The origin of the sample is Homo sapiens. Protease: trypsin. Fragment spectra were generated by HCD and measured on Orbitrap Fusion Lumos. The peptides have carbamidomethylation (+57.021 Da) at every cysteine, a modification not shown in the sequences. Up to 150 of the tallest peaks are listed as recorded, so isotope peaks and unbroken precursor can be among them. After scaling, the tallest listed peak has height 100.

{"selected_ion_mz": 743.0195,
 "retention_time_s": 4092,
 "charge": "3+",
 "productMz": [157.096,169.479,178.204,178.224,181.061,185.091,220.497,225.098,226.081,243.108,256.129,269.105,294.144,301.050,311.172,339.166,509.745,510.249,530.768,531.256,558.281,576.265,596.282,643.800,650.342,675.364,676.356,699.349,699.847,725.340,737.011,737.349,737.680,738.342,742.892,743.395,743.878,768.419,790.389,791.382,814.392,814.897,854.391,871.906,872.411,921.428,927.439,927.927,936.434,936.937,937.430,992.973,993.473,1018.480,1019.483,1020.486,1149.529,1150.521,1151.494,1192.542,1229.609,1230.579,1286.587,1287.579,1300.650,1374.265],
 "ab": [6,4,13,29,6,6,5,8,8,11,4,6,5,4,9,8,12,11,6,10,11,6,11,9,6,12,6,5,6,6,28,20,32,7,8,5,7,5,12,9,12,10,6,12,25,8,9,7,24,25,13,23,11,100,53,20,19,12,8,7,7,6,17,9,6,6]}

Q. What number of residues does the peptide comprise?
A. 17 residues in total.

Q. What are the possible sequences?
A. QNIEDK(gg)VHMPMDCINIR
Confidence: firm
Other contenders: none close

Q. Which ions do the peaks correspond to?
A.
ion	m/z
b2-H2O	225.098
b2-NH3	226.081
b2	243.108
int. HM	269.105
b3-NH3	339.166
y8++	509.745
y8++ M+1	510.249
b8-H2O++	530.768
b8-NH3++	531.256
b9-H2O++	596.282
y10++	643.800
y5	675.364
p-H2O+++	737.011
p-H2O+++ M+1	737.349
p-H2O+++ M+2	737.680
y6	790.389
y12++	814.392
y12++ M+1	814.897
y13++	871.906
y13++ M+1	872.411
y7	921.428
y14-H2O++	927.439
y14-NH3++	927.927
y14++	936.434
y14++ M+1	936.937
y15++	992.973
y15++ M+1	993.473
y8	1018.480
y8 M+1	1019.483
y8 M+2	1020.486
y9	1149.529
b9-NH3	1192.542
y10	1286.587

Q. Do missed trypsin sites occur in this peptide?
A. No missed sites.

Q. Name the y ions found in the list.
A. y5, y6, y7, y8, y9, y10, y12, y13, y14 and y15.